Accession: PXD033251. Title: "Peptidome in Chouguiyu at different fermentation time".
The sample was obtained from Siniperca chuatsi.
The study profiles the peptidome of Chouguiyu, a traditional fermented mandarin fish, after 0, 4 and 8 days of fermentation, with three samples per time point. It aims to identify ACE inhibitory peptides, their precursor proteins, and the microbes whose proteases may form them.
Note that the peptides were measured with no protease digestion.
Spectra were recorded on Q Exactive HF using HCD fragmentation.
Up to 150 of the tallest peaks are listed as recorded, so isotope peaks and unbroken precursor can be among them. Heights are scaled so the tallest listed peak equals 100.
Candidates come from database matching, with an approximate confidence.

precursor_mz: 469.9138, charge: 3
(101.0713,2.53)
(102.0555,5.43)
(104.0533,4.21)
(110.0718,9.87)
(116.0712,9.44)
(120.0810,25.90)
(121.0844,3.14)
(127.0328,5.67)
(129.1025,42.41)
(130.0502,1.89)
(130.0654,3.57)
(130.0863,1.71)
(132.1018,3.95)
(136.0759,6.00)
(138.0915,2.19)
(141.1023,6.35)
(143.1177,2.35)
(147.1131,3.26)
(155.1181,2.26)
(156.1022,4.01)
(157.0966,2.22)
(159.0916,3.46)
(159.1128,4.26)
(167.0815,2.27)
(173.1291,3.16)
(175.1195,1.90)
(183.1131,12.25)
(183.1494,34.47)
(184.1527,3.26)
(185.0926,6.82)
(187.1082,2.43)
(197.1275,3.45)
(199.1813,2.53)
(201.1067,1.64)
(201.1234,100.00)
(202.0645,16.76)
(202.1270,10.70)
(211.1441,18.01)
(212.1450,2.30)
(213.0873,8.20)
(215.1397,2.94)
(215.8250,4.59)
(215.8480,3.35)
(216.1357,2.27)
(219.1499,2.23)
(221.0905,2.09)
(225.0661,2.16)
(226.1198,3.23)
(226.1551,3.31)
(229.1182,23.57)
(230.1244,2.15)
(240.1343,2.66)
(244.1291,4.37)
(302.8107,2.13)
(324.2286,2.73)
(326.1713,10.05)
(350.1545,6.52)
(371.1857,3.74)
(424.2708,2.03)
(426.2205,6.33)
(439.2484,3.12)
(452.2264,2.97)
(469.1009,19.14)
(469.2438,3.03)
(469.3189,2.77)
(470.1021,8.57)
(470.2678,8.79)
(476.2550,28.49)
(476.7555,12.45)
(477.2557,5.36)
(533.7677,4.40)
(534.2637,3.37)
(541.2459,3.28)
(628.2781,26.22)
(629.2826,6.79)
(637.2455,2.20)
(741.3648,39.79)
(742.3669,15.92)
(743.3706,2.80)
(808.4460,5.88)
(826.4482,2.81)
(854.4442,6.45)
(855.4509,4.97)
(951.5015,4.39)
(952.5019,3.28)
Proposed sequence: DLLDPIISDRHGG
Estimated confidence: very strong, 99%
Molecular formula: C60H98N18O21; Precursor error: +3.0 ppm; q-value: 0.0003; Observed mass: 1406.720 Da
Assignments: 110.0718 Imm-H | 183.1494 internal PI-CO | 184.1527 internal PI-CO isotope | 185.0926 internal DP-CO | 201.1234 a2 | 202.1270 a2 isotope | 211.1441 internal PI | 212.1450 internal PI isotope | 213.0873 internal DP | 229.1182 b2 | 230.1244 b2 isotope | 324.2286 internal PII | 326.1713 internal LDP | 371.1857 y7++ | 426.2205 y4 | 476.2550 y9++ | 476.7555 y9++ isotope | 477.2557 y9++ 2nd isotope | 533.7677 y10++ | 541.2459 y5 | 628.2781 y6 | 629.2826 y6 isotope | 741.3648 y7 | 742.3669 y7 isotope | 743.3706 y7 2nd isotope | 854.4442 y8 | 855.4509 y8 isotope | 951.5015 y9 | 952.5019 y9 isotope